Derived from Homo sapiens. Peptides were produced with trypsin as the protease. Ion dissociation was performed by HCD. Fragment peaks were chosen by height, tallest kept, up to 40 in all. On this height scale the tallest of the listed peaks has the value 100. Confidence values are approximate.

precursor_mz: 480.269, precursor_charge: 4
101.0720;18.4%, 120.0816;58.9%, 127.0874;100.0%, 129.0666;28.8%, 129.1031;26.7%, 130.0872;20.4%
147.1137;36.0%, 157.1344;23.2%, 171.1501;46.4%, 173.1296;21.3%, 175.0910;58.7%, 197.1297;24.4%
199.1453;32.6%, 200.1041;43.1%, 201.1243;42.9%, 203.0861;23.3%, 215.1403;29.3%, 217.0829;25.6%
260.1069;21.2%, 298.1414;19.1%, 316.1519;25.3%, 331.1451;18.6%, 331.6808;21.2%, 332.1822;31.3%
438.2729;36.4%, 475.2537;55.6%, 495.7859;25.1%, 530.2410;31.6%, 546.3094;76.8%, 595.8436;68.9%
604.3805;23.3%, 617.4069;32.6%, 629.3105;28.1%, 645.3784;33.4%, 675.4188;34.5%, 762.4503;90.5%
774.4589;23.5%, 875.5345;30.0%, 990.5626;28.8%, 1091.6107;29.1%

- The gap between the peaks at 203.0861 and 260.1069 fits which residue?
  Gap: 57.0208 | Match: glycine (G) | Residue mass: 57.0215

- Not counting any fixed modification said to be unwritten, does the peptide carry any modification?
  No modifications to list.

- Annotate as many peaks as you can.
  762.4503 (y(7)); 546.3094 (y(10)^2+); 595.8436 (y(11)^2+); 175.0910 (a(2)); 171.1501 (int. VV-28); 200.1041 (int. AQ); 201.1243 (int. VT); 438.2729 (y(8)^2+); 147.1137 (y(1)); 675.4188 (y(6)); 645.3784 (y(12)^2+); 199.1453 (int. VV); 530.2410 (b(6)); 875.5345 (y(8)); 1091.6107 (y(10)); 990.5626 (y(9)); 129.0666 (int. GA); 629.3105 (b(7)); 129.1031 (y(1)-18); 217.0829 (int. TD); 316.1519 (int. VTD); 495.7859 (y(9)^2+); 203.0861 (b(2)); 604.3805 (y(5)); 173.1296 (int. VT-28); 260.1069 (b(3)); 130.0872 (y(1)-17); 298.1414 (int. VTD-18); 331.1451 (b(4)); 101.0720 (immonium Q)

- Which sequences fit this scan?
  AMGAAQVVVTDLSATRLSK
Posterior probability: 0.99

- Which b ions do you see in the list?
  b2, b3, b4, b6 and b7.

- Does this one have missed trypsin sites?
  Number missed: 1, directly after R16.